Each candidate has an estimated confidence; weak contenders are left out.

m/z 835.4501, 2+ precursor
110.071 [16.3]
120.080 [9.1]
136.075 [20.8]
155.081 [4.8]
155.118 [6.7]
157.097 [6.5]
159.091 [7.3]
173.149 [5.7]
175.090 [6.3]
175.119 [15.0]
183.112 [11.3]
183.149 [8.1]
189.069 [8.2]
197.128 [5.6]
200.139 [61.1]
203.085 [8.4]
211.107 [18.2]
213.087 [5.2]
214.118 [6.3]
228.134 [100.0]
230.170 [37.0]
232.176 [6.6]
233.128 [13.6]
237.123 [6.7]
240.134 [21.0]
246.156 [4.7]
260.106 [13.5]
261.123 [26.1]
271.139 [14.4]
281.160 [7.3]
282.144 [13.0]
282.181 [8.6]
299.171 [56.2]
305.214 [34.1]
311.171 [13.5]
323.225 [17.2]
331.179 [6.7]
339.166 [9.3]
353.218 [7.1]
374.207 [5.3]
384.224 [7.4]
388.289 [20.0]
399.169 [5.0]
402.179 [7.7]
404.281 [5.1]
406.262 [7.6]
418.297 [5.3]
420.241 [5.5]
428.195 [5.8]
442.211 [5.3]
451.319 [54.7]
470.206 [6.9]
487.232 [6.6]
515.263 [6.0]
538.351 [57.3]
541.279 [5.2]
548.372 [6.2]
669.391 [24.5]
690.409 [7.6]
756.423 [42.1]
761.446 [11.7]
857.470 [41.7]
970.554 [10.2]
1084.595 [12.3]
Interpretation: NLAMGVNLTSMSK(tmtpro)
Reliability: 99%
Also possible: none in contention
Modified residues: a TMTpro tag on K13
Molecular formula: C64[13C]7H125N17[15N]2O22S2
Calculated monoisotopic mass: 1668.8864 Da
Precursor error: -0.4 ppm
Intensity explained: 61%
Cleavages seen: 10 of 12
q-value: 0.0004
Protein match: Proliferating cell nuclear antigen (Pcna, P17918)
Precursor neutral mass: 1668.886 Da
Fragment matches: 228.134 is b2+, 200.139 is a2+, 538.351 is y2+, 299.171 is b3+, 451.319 is y1+, 756.423 is y4+, 857.470 is y5+, 305.214 is intact tag, 669.391 is y3+, 211.107 is b2-NH3+, 271.139 is int(GVN), 260.106 is int(AMG), 282.144 is b3-NH3+, 1084.595 is y7+, 970.554 is y6+, 203.085 is int(AM), 189.069 is int(MG), 402.179 is int(MGVN), 384.224 is int(GVNL), 281.160 is b3-H2O+, 470.206 is b5-NH3+, 487.232 is b5+, 157.097 is int(GV), 175.090 is int(AM-CO), 214.118 is int(VN)

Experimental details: Derived from Mus musculus. Conditions of this sample: material: chondrocytes; extract: total protein (unenriched); fraction: 09. Proteins were cut into peptides with trypsin. Mass spectrometer: Orbitrap Fusion Lumos.